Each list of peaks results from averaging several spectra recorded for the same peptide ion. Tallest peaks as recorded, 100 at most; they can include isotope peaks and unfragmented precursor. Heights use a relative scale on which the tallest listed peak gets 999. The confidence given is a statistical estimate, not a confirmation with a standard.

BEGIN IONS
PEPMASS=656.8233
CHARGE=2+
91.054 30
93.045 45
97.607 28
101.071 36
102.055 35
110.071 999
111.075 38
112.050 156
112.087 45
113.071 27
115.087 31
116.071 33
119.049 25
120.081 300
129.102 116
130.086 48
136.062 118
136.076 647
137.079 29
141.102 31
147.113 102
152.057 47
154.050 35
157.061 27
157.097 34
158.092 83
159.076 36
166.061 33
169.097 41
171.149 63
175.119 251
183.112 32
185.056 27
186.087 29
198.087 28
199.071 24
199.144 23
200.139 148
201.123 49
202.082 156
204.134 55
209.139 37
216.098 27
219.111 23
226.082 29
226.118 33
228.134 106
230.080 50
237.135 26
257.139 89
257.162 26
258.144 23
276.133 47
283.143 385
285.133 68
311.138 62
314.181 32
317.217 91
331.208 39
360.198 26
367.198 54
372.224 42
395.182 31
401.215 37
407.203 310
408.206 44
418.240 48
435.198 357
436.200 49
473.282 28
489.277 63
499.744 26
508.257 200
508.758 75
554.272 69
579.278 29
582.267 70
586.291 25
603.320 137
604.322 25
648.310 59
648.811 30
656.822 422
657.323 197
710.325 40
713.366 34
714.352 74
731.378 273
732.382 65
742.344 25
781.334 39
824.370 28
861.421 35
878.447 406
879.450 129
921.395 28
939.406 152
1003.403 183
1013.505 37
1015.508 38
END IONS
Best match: Q[Gln->pyro-Glu]SVHFQNASGVR (secure)
Theoretical neutral mass: 1311.6320 Da; Intensity explained: 62%; Bond coverage: 9 of 11; From protein: Cytochrome c-type protein TorC (torC, P33226); Stretches of unproven order: Q1-S2, G10-V11
Annotated peaks:
110.07,immonium H
656.82,parent^2+
878.45,y8
435.20,b4
407.20,a4
120.08,immonium F
731.38,y7
175.12,y1
508.26,y9^2+
657.32,parent^2+ iso1
603.32,y6
879.45,y8 iso1
129.10,int(GV-CO)
257.14,int(HF-CO)
158.09,y1-NH3
508.76,y9^2+ iso1
714.35,y7-NH3
582.27,b5
554.27,a5
285.13,int(HF)
732.38,y7 iso1
489.28,y5
648.31,parent-NH3^2+
436.20,b4 iso1
418.24,y4
276.13,int(FQ)
112.09,immonium R-NH3
408.21,a4 iso1
710.33,b6
331.21,y3
111.08,immonium H iso1
1015.51,y9
209.14,int(VH-CO)
401.22,y4-NH3
159.08,int(AS)
101.07,immonium Q
861.42,y8-NH3
713.37,y7-H2O
157.10,int(GV)
314.18,y3-NH3
648.81,parent-NH3^2+ iso1
186.09,int(NA)
824.37,b7
198.09,int(ASG-H2O)
216.10,int(ASG)
499.74,y9-NH3^2+
237.14,int(VH)
257.16,y2-NH3
604.32,y6 iso1
586.29,y6-NH3
199.07,b2
258.14,int(HF-CO) iso1

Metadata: Source organism: Escherichia coli. The experiment used HCD for fragmentation.